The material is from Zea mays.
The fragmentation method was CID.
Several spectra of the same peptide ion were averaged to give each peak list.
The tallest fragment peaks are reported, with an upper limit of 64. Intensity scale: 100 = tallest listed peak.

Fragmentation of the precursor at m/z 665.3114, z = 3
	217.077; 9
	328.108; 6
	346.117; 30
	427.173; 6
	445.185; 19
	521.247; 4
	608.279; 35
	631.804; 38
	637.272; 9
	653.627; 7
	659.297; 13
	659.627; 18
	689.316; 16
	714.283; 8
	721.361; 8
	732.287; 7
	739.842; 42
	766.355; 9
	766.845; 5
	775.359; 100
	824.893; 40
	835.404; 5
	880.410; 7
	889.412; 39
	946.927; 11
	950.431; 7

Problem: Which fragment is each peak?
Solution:
521.247 y(5)
608.279 y(6) +S
721.361 y(7) +I
835.404 y(8) +N
950.431 y(9) +D
631.804 y(12)^2+ +PSK
689.316 y(13)^2+ +D
739.842 y(14)^2+ +T
775.359 y(15)^2+ +A
824.893 y(16)^2+ +V
889.412 y(17)^2+ +E
946.927 y(18)^2+ +D
217.077 b(2) +TD
346.117 b(3) +E
445.185 b(4) +V
732.287 b(7) +ATD
637.272 b(12)^2+
766.355 y(15)-H2O^2+
766.845 y(15)-NH3^2+
880.410 y(17)-H2O^2+
328.108 b(3)-H2O
427.173 b(4)-H2O
714.283 b(7)-H2O
659.297 parent-H2O^3+
659.627 parent-NH3^3+

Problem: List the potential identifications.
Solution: TDEVATDPSKDNISSDATK
Est. probability: 99%

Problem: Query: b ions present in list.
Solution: b2, b3, b4, b7 and b12.

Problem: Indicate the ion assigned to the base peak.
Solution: At m/z 775.359 the ion is y(15)^2+, which denotes the last 15 residues (ATDPSKDNISSDATK), charge 2+.